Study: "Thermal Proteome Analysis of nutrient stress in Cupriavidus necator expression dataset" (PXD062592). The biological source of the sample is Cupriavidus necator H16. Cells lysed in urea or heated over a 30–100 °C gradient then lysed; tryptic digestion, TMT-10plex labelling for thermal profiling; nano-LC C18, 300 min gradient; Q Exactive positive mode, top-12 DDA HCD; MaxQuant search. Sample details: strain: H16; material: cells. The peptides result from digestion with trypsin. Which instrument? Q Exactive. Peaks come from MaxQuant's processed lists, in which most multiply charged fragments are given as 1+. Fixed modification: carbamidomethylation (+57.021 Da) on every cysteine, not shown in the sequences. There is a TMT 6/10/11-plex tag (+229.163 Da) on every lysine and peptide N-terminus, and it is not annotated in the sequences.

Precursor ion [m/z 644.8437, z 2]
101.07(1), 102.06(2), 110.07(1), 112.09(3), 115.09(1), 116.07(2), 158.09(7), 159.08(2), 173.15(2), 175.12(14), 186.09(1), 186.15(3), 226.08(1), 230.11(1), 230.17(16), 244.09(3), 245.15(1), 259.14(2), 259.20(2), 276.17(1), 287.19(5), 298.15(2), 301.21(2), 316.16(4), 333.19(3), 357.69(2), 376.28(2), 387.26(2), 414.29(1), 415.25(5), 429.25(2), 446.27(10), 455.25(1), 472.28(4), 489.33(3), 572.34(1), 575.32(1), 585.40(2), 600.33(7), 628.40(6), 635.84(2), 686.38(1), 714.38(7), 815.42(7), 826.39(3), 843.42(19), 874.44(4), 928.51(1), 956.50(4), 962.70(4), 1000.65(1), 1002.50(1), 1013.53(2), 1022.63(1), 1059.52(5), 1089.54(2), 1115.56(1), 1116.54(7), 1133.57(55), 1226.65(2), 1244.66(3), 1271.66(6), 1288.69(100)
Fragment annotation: 101.07 is imm Q, 102.06 is imm E, 112.09 is imm R-NH3, 158.09 is y1-NH3+, 175.12 is y1+, 230.17 is whole tag, 259.14 is y2-NH3+, 259.20 is a1+, 276.17 is y2+, 287.19 is b1+, 316.16 is y3-NH3+, 333.19 is y3+, 387.26 is a2+, 415.25 is b2+, 429.25 is y4-NH3+, 446.27 is y4+, 455.25 is b3-NH3+, 472.28 is b3+, 572.34 is a4+, 575.32 is y5+, 600.33 is b4+, 635.84 is parent-H2O++, 686.38 is a5+, 714.38 is b5+, 815.42 is a6+, 826.39 is b6-NH3+, 843.42 is b6+, 874.44 is y8+, 928.51 is a7+, 956.50 is b7+, 1002.50 is y9+, 1013.53 is b8+, 1288.69 is parent+
Match: GQGQNEIGTR (0.99)
Modifications: only the fixed ones; Mass error: -0.4 ppm; Backbone bonds with an ion: 9 of 9; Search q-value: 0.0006; Protein match: Glutamine synthetase (glnA1, Q0K990); Position in protein: 218-227; Protein's organism: Cupriavidus necator; Stretches of unproven order: none